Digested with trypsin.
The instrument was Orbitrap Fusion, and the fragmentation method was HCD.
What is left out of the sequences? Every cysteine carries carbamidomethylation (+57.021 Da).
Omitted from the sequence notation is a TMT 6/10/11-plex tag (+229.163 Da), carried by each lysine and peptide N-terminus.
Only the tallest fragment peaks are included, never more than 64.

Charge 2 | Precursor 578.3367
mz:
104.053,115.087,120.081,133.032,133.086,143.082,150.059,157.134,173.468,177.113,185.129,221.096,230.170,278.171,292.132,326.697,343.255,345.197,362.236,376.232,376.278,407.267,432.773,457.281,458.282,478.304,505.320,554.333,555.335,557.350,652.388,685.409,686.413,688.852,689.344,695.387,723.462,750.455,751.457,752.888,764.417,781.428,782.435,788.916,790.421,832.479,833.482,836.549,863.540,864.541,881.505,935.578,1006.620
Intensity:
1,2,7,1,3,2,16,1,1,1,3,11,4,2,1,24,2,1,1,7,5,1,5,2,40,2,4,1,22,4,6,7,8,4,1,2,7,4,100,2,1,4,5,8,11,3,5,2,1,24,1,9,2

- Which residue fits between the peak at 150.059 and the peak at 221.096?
  Taking the difference yields 71.037, in agreement with alanine (A), residue mass 71.037.

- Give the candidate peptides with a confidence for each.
  1. LDPPVLAAM	99%

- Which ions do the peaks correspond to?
  immonium M 104.05
int. AA-CO 115.09
int. AA 143.08
y(1)+ 150.06
int. LA-CO 157.13
int. LA 185.13
y(2)+ 221.10
tag ion 230.17
y(3)+ 292.13
b(1)+ 343.26
int. PPVL 407.27
b(2)+ 458.28
int. PPVLA 478.30
b(3)+ 555.34
b(4)+ 652.39
a(5)+ 723.46
b(5)+ 751.46
a(6)+ 836.55
b(6)+ 864.54
b(7)+ 935.58
b(8)+ 1006.62

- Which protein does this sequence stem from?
  EF-hand domain-containing protein (CHLRE_03g200050v5, A8IXR0), residues 101 to 109.

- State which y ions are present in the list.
  y1, y2 and y3.

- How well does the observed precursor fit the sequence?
  With a calculated m/z of 578.3359, the error comes to +1.4 ppm.